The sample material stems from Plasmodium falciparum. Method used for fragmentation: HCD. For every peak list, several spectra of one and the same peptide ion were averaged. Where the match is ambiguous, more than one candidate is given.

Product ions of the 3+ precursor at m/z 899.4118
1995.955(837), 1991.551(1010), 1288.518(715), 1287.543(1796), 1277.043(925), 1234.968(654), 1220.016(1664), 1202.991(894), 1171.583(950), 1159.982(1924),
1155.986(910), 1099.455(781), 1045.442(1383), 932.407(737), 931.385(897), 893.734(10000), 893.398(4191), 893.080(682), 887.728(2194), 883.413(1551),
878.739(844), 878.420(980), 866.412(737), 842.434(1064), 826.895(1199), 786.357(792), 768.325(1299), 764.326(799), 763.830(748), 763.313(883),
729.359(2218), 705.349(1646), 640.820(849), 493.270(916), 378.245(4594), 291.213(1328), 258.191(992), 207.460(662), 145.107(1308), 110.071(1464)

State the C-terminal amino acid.
Lysine [K].

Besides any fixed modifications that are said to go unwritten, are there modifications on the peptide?
Yes, namely an iTRAQ 4-plex tag on the N-terminus, carbamidomethylation on C16 and an iTRAQ 4-plex tag on K20.

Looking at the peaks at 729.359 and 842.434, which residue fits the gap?
Gap: 113.075 | Match: leucine or isoleucine (L/I) | Residue mass: 113.084

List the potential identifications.
[iTRAQ4plex]-IQNNDINTNHTNQNYC[Carbamidomethyl]DDSK[iTRAQ4plex] [near certain]

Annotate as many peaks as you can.
291.213: y(1)
378.245: y(2)
493.270: y(3)
768.325: y(5)
931.385: y(6)
1045.442: y(7)
1287.543: y(9)
763.313: y(11)++
1155.986: y(18)++
1220.016: y(19)++
258.191: b(1)
729.359: b(5)
842.434: b(6)
1171.583: b(9)
705.349: b(11)++
883.413: b(14)++
1159.982: b(18)++
893.398: prec-H2O+++
893.734: prec-NH3+++
110.071: immonium H
145.107: cleaved tag

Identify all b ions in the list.
b1, b5, b6, b9, b11, b14 and b18.

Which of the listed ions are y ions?
y1, y2, y3, y5, y6, y7, y9, y11, y18 and y19.

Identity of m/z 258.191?
m/z 258.191 corresponds to b(1), i.e. the first residue (I), charge 1+.